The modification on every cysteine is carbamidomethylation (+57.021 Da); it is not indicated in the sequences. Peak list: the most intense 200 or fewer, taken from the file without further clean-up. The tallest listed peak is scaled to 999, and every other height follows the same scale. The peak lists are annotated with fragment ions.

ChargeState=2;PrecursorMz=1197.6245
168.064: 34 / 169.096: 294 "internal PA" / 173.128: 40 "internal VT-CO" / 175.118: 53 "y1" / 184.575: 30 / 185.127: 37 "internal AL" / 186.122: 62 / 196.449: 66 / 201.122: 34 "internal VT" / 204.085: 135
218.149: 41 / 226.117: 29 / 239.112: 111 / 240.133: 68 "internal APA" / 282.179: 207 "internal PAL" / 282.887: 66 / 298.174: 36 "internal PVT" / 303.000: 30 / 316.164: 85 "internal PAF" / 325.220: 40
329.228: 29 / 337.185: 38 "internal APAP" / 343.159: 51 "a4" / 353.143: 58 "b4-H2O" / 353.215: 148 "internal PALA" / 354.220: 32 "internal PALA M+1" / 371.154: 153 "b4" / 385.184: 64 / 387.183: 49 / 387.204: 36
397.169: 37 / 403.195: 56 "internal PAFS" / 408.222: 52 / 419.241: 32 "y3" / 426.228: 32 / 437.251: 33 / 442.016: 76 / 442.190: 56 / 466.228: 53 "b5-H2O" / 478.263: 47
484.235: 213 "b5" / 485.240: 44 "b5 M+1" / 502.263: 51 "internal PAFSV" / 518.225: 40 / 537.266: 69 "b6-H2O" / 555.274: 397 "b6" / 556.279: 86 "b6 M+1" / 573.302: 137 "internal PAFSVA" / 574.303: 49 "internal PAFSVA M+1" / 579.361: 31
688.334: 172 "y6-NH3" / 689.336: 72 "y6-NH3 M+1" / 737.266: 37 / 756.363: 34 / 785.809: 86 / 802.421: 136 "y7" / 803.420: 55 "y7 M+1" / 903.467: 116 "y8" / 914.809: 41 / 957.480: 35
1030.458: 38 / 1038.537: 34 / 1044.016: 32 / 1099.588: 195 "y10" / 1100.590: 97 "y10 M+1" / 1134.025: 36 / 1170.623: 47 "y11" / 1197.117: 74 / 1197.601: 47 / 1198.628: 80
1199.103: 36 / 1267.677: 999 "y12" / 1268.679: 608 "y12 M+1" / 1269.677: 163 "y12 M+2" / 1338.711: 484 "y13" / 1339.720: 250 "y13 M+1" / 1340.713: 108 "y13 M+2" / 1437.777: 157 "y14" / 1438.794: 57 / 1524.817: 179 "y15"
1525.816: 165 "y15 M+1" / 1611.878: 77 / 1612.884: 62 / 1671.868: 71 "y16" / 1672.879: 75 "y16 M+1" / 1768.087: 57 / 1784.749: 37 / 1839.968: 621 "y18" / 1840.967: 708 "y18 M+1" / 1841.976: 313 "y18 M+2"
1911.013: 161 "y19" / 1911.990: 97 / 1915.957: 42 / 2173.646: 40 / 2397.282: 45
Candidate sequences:
* SDPALAPAFSVAPAPVTPSAQIMR, 99%
Precursor mass error: -2.9 ppm
Matched intensity: 78%
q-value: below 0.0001
From protein: Plakophilin 1 (PKP1, A0A671YI06)
Taxon: Sparus aurata
Observed mass: 2393.234 Da
Residues the ladder does not order: S1-A4, P7-A8, P15-V16, P18-Q21, I22-M23

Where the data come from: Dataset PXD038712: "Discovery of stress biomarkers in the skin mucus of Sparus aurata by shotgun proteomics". Biological source: Sparus aurata. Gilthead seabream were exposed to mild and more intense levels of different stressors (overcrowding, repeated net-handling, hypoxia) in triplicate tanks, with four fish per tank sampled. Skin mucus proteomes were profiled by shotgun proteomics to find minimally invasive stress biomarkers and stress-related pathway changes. Experimental condition: material: skin mucus; treatment: hypoxia. Peptides were produced with trypsin as the protease. What were the spectra measured on? Q Exactive.